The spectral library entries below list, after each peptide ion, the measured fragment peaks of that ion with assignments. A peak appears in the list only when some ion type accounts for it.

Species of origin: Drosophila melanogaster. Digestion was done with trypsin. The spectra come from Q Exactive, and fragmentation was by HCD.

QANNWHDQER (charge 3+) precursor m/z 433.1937
101.071 132 a1
110.071 850 imm H
158.092 100 y1-NH3
159.092 550 imm W
172.108 97 a2
175.119 570 y1
182.093 169 b2-H2O
183.076 253 b2-NH3
186.088 79 internal AN
229.093 106 internal NN
296.135 75 b3-H2O
297.119 114 b3-NH3
304.162 111 y2
342.656 600 y5^2
410.177 255 b4-H2O
415.192 129 y3-NH3
427.187 766 prec-H2O^3
435.693 128 y6^2
484.208 110 y7-NH3^2
492.717 74 y7^2
497.705 88 b8^2
541.223 216 y8-NH3^2
547.247 999 y4
549.735 77 y8^2
684.304 703 y5
870.386 118 y6
Match confidence: 0.99